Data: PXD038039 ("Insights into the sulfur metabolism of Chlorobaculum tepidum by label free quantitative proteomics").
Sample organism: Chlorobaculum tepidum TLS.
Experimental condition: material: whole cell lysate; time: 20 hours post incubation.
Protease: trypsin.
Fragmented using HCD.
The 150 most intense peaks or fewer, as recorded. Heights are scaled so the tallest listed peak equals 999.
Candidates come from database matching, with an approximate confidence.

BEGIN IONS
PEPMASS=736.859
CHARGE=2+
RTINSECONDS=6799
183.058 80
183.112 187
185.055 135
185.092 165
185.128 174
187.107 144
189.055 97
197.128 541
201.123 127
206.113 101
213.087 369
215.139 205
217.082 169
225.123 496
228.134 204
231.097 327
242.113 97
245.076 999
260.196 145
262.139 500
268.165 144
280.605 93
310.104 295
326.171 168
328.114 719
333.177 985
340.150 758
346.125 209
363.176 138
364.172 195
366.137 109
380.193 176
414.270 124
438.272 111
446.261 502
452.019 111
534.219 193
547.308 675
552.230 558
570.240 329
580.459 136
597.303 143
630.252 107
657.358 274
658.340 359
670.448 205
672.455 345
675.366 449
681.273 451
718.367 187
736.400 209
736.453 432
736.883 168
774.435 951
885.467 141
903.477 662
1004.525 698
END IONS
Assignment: [Gln->pyro-Glu]-QLDETEVQTLADK
Chance of being right: 99%
Modified residues: cyclisation to pyroglutamate on the N-terminus; Formula: C62H101N15O26; Calculated monoisotopic mass: 1471.7042 Da; Taxon: Chlorobaculum tepidum; Neutral mass: 1471.703 Da; Order taken from the database: Q1-L2, D12-K13
Peaks accounted for: {"185.128": "int. LA", "197.128": "a2", "213.087": "int. ET-H2O", "215.139": "int. TL", "217.082": "int. DE-CO", "225.123": "b2", "228.134": "int. VQ", "231.097": "int. ET", "245.076": "int. DE", "262.139": "y2", "328.114": "int. DET-H2O", "333.177": "y3", "340.150": "b3", "346.125": "int. DET", "446.261": "y4", "547.308": "y5", "552.230": "b5-H2O", "570.240": "b5", "657.358": "y6-H2O", "658.340": "y6-NH3", "675.366": "y6", "681.273": "b6-H2O", "774.435": "y7", "885.467": "y8-H2O", "903.477": "y8", "1004.525": "y9"}